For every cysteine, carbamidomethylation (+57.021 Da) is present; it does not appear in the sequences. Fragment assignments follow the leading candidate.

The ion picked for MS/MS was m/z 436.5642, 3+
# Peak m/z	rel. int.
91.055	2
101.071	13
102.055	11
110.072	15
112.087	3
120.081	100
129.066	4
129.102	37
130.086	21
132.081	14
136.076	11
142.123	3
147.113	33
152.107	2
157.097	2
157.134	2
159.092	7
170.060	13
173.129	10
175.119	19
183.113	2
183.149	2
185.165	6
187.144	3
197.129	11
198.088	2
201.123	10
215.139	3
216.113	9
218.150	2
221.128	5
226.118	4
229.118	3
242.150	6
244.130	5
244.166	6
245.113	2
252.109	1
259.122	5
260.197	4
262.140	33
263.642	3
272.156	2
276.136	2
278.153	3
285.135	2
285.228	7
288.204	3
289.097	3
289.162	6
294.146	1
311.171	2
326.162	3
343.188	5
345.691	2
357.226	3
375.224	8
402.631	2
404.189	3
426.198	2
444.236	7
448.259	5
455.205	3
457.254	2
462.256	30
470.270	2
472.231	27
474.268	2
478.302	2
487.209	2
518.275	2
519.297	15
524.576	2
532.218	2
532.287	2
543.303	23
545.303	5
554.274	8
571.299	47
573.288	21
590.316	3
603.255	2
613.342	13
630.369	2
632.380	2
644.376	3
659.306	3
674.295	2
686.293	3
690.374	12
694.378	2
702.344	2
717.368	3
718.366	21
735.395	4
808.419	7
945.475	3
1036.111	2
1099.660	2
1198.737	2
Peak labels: 101.071 immonium Q; 102.055 immonium E; 112.087 immonium R-NH3; 120.081 immonium F; 129.102 y1-H2O; 130.086 y1-NH3; 147.113 y1; 159.092 immonium W; 173.129 int(SI-CO); 183.113 int(SI-H2O); 201.123 int(SI); 229.118 int(EV); 244.130 y2-H2O; 245.113 y2-NH3; 262.140 y2; 276.136 int(FQ); 326.162 b2-NH3; 343.188 b2; 375.224 y3; 444.236 a3; 455.205 b3-NH3; 462.256 y4; 472.231 b3; 532.287 int(REVF); 543.303 a4; 554.274 b4-NH3; 571.299 b4; 573.288 y5-NH3; 590.316 y5; 690.374 a5; 718.366 b5
Rank 1: WREVFQSIDK - 99%
PTMs: none
Elemental formula: C60H90N16O17
Monoisotopic mass: 1306.6670 Da
Bond coverage: 8 of 9
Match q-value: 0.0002
Species: Schistosoma mansoni
Order not fixed by the main ion series: W1-R2

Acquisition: Sample source (organism): Schistosoma mansoni. Sample details: material: esophageal fragment; time: adult, 45 days after mouse infection. Protease: trypsin.